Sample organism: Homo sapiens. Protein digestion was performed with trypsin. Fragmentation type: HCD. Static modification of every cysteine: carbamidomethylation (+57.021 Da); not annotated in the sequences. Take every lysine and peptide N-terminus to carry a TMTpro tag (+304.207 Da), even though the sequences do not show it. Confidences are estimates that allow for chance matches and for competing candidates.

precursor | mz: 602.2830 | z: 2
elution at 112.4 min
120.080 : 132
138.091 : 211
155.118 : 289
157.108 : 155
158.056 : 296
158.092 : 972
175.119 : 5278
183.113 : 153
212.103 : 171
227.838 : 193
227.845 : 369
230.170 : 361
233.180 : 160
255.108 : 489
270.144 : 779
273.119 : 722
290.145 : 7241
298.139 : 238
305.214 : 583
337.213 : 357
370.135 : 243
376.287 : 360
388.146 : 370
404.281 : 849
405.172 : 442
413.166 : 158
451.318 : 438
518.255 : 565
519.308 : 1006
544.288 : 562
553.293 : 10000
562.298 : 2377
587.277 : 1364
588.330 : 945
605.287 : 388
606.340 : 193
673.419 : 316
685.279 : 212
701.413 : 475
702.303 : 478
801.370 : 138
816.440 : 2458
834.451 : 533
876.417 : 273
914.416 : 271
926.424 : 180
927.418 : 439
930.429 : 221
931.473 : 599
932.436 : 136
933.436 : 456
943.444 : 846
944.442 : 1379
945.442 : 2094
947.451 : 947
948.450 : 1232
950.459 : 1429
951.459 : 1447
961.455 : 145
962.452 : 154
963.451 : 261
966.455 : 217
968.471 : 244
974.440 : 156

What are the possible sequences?
#1 VDS(ph)IDDR 0.99

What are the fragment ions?
* 157.108 = y1-18
* 158.092 = y1-17
* 175.119 = y1
* 273.119 = y2-17
* 290.145 = y2
* 305.214 = cleaved tag
* 376.287 = a1
* 388.146 = y3-17
* 404.281 = b1
* 405.172 = y3
* 518.255 = y4
* 519.308 = b2
* 553.293 = prec-98^2
* 587.277 = y5-98
* 588.330 = b3-98
* 701.413 = b4-98
* 702.303 = y6-98
* 816.440 = b5-98
* 914.416 = b5
* 931.473 = b6-98

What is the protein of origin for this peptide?
Spectrin beta chain, non-erythrocytic 1 (SPTBN1, Q01082), residues 1250 to 1256.

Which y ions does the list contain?
y1, y2, y3 and y4.

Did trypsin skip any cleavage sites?
The peptide contains none.